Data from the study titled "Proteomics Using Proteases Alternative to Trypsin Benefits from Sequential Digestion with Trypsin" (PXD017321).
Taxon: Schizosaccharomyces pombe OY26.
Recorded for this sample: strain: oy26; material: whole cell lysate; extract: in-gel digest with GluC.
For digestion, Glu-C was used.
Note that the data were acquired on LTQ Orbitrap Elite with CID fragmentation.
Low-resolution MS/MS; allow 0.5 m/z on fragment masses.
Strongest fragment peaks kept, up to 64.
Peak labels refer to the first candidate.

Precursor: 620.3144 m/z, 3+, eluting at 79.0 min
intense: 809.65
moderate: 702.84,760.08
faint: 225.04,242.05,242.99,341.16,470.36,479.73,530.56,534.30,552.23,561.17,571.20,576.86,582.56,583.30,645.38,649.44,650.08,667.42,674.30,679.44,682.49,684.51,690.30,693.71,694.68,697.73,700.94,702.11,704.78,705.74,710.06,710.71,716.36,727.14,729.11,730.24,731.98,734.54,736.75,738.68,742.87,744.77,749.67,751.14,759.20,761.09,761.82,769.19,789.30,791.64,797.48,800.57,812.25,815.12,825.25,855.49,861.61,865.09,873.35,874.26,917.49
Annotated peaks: 690.30 = y5+, 702.84 = y13++, 760.08 = y14++, 809.65 = y15++, 873.35 = y16++, 242.05 = b2+, 800.57 = y15-H2O++
Assignment: IQVN(+0.98)GGSVADKVEWARE (60%); or something else (40%)